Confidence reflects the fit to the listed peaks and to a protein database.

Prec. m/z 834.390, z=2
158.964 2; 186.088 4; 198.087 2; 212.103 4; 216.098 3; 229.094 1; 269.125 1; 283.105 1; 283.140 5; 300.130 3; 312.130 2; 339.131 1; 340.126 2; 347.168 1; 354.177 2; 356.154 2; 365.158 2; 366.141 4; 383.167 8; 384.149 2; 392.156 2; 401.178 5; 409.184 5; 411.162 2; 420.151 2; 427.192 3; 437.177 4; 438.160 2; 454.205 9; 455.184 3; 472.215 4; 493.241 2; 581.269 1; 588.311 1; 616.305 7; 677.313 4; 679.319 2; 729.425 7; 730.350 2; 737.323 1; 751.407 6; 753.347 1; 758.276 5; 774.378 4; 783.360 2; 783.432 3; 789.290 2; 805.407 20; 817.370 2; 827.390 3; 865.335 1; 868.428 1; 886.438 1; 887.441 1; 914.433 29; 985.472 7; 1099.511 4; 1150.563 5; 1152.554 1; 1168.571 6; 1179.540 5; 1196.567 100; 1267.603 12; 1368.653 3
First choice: ANNTAPNAPSNPATGS(fo)R (prob. 80%)
Measured neutral mass: 1666.765 Da
What each peak is: 347.168 -> y(3) +GS(fo)R | 616.305 -> y(6) +PAT | 730.350 -> y(7) +N | 914.433 -> y(9) +PS | 985.472 -> y(10) +A | 493.241 -> y(10)++ | 1099.511 -> y(11) +N | 1196.567 -> y(12) +P | 1267.603 -> y(13) +A | 1368.653 -> y(14) +T | 186.088 -> b(2) +AN | 300.130 -> b(3) +N | 401.178 -> b(4) +T | 472.215 -> b(5) +A | 1179.540 -> y(12)-NH3 | 283.105 -> b(3)-NH3 | 383.167 -> b(4)-H2O | 384.149 -> b(4)-NH3 | 454.205 -> b(5)-H2O | 455.184 -> b(5)-NH3 | 737.323 -> b(8)-NH3 | 198.087 -> internal NT-H2O | 212.103 -> internal PN | 216.098 -> internal NT | 229.094 -> internal NN | 283.140 -> internal APN | 354.177 -> internal APNA | 581.269 -> internal PNAPSN

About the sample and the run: The biological material was derived from Candidatus Nitrosocaldus cavascurensis. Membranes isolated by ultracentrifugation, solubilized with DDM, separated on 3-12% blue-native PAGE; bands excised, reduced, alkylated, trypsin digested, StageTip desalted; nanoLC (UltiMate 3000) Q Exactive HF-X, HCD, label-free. Sample conditions: material: cell membrane fraction; medium: freshwater medium with 1 mM ammonium chloride and 1 mM pyruvate; setting: bioreactor batch culture at 68 °C, pH 7.0; extract: n-dodecyl-beta-D-maltoside solubilized membrane proteins, blue-native PAGE gel bands. Digestion of the proteins employed trypsin. Fragments with a clear isotope pattern were recalculated as singly charged ions.